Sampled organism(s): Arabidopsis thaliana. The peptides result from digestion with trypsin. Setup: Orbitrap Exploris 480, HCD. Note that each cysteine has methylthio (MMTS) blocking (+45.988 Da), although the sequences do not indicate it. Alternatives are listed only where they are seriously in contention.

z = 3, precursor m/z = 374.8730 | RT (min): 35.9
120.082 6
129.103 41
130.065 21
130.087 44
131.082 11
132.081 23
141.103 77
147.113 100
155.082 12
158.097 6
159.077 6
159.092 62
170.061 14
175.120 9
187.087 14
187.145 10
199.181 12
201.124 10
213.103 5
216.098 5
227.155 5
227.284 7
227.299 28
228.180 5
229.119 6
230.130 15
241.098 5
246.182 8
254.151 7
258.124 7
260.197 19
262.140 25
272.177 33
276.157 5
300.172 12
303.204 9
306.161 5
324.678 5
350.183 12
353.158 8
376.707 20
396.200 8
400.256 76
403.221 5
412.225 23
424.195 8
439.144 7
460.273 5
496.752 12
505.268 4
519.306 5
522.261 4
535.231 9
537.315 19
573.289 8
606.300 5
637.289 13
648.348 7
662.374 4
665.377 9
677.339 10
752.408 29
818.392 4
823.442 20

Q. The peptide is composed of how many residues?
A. 10 residues long.

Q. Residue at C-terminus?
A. It is lysine (K).

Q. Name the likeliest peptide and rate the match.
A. LWASQHPGVK
Estimated probability: 99%

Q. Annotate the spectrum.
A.
ion	m/z
y1	147.113
y2	246.182
y3	303.204
y4	400.256
y5	537.315
y6	665.377
y7	752.408
y7^2+	376.707
y8	823.442
y8^2+	412.225
y9^2+	505.268
b2	300.172
y1-H2O	129.103
y1-NH3	130.087
y6-NH3	648.348
y6-NH3^2+	324.678
y8-H2O^2+	403.221
y9-NH3^2+	496.752
a2	272.177
int AS-CO	131.082
int PG	155.082
int AS	159.077
int SQ	216.098
int WA-CO	230.130
int PGV	254.151
int WA	258.124
int SQH	353.158
int ASQH	424.195
immonium W	159.092

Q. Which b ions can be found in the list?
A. b2.